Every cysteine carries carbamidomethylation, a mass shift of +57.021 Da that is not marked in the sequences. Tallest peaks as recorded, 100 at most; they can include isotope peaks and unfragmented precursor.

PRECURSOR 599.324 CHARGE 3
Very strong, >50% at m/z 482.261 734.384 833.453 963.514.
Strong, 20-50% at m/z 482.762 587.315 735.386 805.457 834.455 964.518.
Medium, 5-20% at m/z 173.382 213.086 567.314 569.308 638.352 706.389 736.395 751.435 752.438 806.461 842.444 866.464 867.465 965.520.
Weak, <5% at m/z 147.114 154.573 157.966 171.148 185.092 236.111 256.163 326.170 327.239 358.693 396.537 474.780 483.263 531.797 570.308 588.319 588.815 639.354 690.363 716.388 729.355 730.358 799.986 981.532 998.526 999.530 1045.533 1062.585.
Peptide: RSLETFVPDLASLGYK [near certain, 99%]
Modified residues: none | Chemical formula: C82H130N20O25 | Calculated mass: 1794.9516 Da | Bonds covered: 8 of 15 | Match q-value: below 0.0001 | Source protein: Carbamoyl phosphate synthase large chain (carB, A0A0D8FSU5) | Location: 477-492 | Protein's organism: Ferrimicrobium acidiphilum | Residues the ladder does not order: R1-T5, S12-Y15
Peak assignments:
147.11,y1
185.09,internal PD-CO
213.09,internal PD
326.17,internal PDL
358.69,b6-H2O^2
482.26,y9^2
482.76,y9^2+i
483.26,y9^2+2i
531.80,y10^2
567.31,y5
569.31,b5-H2O
570.31,b5-H2O+i
587.32,b5
588.32,b5+i
638.35,y6
639.35,y6+i
706.39,b13-H2O^2
734.38,b6
735.39,b6+i
736.40,b6+2i
751.44,y7
752.44,y7+i
805.46,a7
806.46,a7+i
833.45,b7
834.46,b7+i
866.46,y8
867.47,y8+i
963.51,y9
964.52,y9+i
965.52,y9+2i
1045.53,b9
1062.59,y10

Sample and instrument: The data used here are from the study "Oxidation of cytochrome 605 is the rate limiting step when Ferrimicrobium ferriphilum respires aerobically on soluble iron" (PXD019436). The sample is from Ferrimicrobium acidiphilum DSM 19497. The digestion used trypsin. The peptide ions were fragmented by HCD; the mass spectrometer was Orbitrap Fusion.